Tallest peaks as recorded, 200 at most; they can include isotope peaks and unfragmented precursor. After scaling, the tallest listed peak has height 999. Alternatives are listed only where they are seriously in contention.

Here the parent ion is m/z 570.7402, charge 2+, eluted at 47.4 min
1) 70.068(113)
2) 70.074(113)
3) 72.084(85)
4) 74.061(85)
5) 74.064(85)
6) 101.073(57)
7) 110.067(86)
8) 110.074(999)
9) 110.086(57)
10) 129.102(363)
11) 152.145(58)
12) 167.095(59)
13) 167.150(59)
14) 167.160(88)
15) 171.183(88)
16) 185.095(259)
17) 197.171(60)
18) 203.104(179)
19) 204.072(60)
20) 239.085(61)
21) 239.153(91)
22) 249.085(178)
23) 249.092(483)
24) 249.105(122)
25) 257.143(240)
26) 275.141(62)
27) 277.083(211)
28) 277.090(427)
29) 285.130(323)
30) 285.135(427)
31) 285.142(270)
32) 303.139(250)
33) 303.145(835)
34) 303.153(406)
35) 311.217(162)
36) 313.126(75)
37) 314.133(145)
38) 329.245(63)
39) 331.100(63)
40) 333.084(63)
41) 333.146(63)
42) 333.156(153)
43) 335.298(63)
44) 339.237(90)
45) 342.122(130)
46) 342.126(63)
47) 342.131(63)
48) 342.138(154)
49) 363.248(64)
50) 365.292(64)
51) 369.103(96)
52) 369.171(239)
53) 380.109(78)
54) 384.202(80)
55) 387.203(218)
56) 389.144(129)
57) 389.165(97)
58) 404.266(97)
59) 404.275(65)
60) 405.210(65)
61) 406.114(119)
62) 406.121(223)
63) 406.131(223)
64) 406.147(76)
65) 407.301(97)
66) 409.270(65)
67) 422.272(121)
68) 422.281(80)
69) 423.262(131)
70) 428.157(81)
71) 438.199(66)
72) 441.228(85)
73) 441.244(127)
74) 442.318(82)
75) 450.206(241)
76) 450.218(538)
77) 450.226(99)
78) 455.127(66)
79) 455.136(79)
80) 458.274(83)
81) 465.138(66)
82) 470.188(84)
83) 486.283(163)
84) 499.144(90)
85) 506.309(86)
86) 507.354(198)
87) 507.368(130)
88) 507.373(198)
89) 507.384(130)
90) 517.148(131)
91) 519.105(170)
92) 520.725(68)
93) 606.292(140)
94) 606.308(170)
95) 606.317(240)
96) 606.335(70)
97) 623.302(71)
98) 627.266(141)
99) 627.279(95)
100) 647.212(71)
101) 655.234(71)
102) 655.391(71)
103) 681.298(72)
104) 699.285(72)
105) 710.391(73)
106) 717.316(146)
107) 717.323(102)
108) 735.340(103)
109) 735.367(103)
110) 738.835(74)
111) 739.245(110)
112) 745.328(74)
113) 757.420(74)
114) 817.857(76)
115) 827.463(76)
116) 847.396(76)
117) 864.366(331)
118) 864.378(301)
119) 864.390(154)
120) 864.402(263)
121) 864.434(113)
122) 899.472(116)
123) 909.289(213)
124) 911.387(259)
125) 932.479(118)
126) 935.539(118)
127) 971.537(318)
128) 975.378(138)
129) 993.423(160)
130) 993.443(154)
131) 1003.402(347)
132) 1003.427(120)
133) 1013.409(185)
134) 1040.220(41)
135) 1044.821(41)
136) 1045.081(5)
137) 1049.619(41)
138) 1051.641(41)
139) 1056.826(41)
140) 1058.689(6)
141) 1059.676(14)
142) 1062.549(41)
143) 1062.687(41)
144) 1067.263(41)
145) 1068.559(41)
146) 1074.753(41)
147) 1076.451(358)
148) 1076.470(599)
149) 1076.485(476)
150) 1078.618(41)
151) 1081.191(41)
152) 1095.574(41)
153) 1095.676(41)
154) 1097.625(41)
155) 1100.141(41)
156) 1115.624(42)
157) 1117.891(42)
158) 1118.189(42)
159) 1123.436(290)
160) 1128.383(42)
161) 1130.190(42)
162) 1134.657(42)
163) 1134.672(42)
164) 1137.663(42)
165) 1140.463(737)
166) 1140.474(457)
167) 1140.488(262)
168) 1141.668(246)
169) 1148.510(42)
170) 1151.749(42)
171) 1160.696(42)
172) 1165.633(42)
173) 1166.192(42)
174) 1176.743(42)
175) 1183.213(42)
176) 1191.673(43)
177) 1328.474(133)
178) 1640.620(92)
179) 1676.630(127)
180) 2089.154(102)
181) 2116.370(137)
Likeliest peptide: M(ox)EEEGVFHF
Reliability: very high
Alternatives: n/a
Modified residues: oxidation on M1
Elemental formula: C51H69N11O17S
Intensity explained: 23%
Observed mass: 1139.466 Da
Order taken from the database: none
Annotated peaks:
mz,ion
110.074,Imm-H
249.092,a2
275.141,y4²⁺
277.083,b2
285.135,y2-H2O
303.145,y2
342.131,b3-CH4SO
406.131,b3
450.218,y3
606.308,y5
627.266,b6-CH4SO
717.323,y6-H2O
735.340,y6
864.390,y7
911.387,b8-CH4SO
975.378,b8
993.423,y8
1140.463,parent

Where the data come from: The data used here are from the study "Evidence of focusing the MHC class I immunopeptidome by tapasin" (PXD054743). The sample is from Homo sapiens. Sample conditions: strain: LCL 721.220; material: B-lymphoblast cell line; genotype: HLA-B*44:02 with tapasin; extract: MHC class I immunoaffinity purified peptides, acid eluted; fraction: 5. Which protease was used? None; the peptides were measured undigested. The instrument was TripleTOF 5600.